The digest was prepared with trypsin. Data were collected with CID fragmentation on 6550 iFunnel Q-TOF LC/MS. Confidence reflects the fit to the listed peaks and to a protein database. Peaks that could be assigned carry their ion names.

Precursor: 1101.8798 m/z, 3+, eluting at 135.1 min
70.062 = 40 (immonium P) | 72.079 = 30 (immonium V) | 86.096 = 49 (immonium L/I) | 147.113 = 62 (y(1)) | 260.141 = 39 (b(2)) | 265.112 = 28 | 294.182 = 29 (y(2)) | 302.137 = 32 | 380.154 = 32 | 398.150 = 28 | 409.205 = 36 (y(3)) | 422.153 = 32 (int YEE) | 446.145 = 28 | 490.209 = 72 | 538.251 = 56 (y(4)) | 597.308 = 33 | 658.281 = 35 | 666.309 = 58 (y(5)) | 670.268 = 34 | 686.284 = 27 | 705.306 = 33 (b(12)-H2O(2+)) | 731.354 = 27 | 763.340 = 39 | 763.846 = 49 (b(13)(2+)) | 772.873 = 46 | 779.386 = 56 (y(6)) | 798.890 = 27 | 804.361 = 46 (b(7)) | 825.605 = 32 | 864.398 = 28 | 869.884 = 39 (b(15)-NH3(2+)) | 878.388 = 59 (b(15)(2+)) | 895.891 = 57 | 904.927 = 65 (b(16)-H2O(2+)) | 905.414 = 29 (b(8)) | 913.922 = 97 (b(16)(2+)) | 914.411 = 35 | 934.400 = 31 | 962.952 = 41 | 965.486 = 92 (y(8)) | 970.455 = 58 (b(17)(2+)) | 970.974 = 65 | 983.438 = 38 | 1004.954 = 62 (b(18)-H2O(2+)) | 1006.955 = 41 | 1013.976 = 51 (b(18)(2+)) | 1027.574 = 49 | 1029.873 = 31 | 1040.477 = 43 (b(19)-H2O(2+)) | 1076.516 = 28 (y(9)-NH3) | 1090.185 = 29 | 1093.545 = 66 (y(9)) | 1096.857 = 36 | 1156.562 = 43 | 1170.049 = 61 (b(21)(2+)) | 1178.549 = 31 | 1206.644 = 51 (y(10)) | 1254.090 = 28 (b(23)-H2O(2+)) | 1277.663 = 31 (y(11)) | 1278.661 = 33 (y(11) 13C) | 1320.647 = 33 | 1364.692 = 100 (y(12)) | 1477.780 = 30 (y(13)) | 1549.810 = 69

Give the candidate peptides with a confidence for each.
MKNDPAFTYEETVQTAISALQSVLQEDFK 0.99

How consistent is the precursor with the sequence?
Taking 1101.8745 as the calculated m/z, the error equals +4.8 ppm.

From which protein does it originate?
Proteasome subunit alpha type-6 (L484_008166, W9SHH6, Morus notabilis), residues 236 to 264.

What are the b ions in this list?
b2, b7, b8, b13, b15, b16, b17, b18 and b21.